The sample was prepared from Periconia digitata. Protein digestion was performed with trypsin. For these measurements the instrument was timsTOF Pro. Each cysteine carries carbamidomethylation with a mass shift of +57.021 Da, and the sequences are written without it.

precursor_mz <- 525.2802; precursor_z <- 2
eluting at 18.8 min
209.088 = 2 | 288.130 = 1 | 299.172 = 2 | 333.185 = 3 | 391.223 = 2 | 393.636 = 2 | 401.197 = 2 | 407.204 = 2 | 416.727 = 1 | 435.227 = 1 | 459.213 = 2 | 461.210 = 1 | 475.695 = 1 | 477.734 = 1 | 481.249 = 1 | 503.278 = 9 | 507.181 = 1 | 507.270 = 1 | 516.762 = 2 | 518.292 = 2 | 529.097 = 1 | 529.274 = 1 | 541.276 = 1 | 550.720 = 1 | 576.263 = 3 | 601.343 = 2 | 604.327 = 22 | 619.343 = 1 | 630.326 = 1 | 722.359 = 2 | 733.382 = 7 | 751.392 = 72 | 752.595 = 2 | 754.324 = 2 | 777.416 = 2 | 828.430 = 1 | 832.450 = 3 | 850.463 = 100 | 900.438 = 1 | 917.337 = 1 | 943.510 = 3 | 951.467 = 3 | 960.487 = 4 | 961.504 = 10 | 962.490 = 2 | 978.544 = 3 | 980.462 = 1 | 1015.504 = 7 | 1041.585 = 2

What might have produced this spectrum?
1) AQVFTGIEGK: 0.99

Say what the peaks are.
503.278 is y5; 604.327 is y6 +T; 751.392 is y7 +F; 850.463 is y8 +V; 978.544 is y9 +Q; 299.172 is b3 +AQV; 733.382 is y7-H2O; 832.450 is y8-H2O; 416.727 is y8-H2O 2+; 961.504 is y9-NH3; 481.249 is y9-NH3 2+; 529.274 is b5-H2O; 828.430 is b8-H2O; 516.762 is parent-NH3 2+

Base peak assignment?
The m/z 850.463 peak is y8, meaning the last 8 residues (VFTGIEGK), charge 1+.

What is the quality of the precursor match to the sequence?
With a calculated m/z of 525.2849, the error comes to -9.0 ppm.